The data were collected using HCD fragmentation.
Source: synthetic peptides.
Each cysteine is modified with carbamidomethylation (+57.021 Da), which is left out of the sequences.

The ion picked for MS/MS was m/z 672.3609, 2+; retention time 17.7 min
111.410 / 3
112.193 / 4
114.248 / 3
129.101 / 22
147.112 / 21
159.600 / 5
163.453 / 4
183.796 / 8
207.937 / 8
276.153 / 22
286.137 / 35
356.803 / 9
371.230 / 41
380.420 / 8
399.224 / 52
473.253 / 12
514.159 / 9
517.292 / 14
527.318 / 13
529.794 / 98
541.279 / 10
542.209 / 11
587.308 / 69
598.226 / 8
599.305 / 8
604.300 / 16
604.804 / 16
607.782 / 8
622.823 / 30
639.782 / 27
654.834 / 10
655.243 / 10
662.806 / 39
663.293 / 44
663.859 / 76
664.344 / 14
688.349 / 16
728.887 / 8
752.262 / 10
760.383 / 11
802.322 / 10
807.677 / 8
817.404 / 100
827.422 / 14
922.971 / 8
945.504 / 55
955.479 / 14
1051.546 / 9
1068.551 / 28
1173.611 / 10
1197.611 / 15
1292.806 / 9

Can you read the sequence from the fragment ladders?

Precursor m/z 672.3609, charge 2+, neutral mass 1342.707 Da.

Reading the y ions from the C-terminus, with water plus a proton (19.018) as the start:
y1 147.112: +128.094 = K
y2 276.153: +129.041 = E
y4 517.292: +241.139 = a gap that may be L/I + Q (this step gives no order)
y6 760.383: +243.091 = a gap that may be D + Q, or E + N, or G + W (this step gives no order)
y7 817.404: +57.021 = G
y8 945.504: +128.100 = K
y10 1173.611: +228.107 = a gap that may be D + L/I, or E + V, or M + P (this step gives no order)
What remains between the final y ion and the whole peptide (MH+)? 170.10 = a gap that may be A + V, or G + L/I (this step gives no order)

In the b series, reading runs from the N-terminus and begins at a proton (1.007):
b? 286.137: +285.130 = a gap that may be E + R, or V + W (this step gives no order)
b? 399.224: +113.087 = L/I
b? 527.318: +128.094 = K
b? 827.422: +300.104 = a gap that may be H + Y, or N + W (this step gives no order)
b? 955.479: +128.057 = Q
b? 1068.551: +113.072 = L/I
b? 1197.611: +129.060 = E
Gap between the last b ion and the whole peptide (MH+, less water): 128.09 = K

The complement of y 1173.611 lies 115.03 from b 286.137: D

What the steps support is [gap 170.10]DLKG[gap 243.091]QLEK; they leave the rest open. L = Leu or Ile.

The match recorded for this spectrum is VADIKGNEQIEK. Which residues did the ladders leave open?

Gap 170.10 -> VA (170.106)
Gap 243.091 -> NE (243.086)
Whole peptide: calculated 1342.709 Da, measured 1342.707.

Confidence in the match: near certain, 99%
Annotation: 129.101 -> y1-H2O, 147.112 -> y1, 276.153 -> y2, 286.137 -> b3, 371.230 -> y3-H2O, 399.224 -> b4, 473.253 -> y8²⁺, 517.292 -> y4, 527.318 -> b5, 529.794 -> y9²⁺, 587.308 -> y10²⁺, 599.305 -> b11²⁺, 622.823 -> y11²⁺, 663.859 -> p-NH3²⁺, 760.383 -> y6, 817.404 -> y7, 827.422 -> b8, 945.504 -> y8, 955.479 -> b9, 1051.546 -> b10-NH3, 1068.551 -> b10, 1173.611 -> y10, 1197.611 -> b11